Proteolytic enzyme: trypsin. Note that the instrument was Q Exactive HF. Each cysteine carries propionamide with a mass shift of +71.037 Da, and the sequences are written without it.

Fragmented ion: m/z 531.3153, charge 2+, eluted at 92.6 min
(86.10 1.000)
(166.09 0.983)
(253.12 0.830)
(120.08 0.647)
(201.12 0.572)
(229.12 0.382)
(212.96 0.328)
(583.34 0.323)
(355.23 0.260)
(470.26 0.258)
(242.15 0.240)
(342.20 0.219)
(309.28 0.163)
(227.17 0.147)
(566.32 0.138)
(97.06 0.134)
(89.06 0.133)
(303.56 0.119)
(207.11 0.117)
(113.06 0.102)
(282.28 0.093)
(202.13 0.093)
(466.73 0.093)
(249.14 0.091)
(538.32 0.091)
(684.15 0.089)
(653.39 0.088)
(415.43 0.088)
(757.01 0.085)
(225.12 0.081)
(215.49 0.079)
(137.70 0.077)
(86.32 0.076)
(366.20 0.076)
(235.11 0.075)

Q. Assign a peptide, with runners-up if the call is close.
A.
1) DLLQIILSF [0.99]

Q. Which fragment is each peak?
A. 166.09 is y1 +F, 253.12 is y2 +S, 229.12 is b2 +DL, 342.20 is b3 +L, 470.26 is b4 +Q, 583.34 is b5 +I, 235.11 is y2-H2O, 566.32 is b5-NH3, 201.12 is a2, 227.17 is internal LL, 242.15 is internal LQ, 355.23 is internal LLQ, 86.10 is immonium L/I, 120.08 is immonium F